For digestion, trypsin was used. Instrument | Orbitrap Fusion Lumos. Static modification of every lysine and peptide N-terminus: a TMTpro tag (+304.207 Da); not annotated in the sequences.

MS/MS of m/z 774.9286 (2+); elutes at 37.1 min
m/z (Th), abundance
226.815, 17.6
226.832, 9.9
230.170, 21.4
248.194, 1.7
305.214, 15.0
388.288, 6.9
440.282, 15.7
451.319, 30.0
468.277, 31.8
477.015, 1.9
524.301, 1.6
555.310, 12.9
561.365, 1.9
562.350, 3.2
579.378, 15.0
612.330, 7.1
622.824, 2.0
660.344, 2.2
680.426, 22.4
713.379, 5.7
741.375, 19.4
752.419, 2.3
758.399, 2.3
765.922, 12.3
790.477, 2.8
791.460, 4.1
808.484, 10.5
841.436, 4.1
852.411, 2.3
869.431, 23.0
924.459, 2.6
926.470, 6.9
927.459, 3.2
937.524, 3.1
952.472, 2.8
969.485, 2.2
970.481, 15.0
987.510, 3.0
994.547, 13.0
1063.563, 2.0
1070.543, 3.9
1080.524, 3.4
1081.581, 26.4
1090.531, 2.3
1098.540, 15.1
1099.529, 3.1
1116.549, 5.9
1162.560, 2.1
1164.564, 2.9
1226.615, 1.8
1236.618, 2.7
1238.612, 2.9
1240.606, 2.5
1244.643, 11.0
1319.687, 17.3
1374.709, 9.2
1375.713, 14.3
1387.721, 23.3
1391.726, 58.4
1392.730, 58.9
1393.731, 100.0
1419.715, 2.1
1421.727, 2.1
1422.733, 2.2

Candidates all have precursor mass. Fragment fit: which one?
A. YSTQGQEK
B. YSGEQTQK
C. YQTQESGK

B = YSGEQTQK. Matched ions (b and y): 8 for A, 14 for B and 4 for C.

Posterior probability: 0.99
Ion assignments:
- 451.319: y1
- 579.378: y2
- 680.426: y3
- 808.484: y4
- 937.524: y5
- 994.547: y6
- 1081.581: y7
- 468.277: b1
- 555.310: b2
- 612.330: b3
- 741.375: b4
- 869.431: b5
- 970.481: b6
- 1098.540: b7
- 561.365: y2-H2O
- 562.350: y2-NH3
- 790.477: y4-H2O
- 791.460: y4-NH3
- 1063.563: y7-H2O
- 852.411: b5-NH3
- 952.472: b6-H2O
- 1080.524: b7-H2O
- 440.282: a1
- 713.379: a4
- 841.436: a5
- 1070.543: a7
- 765.922: precursor-H2O++
- 305.214: intact tag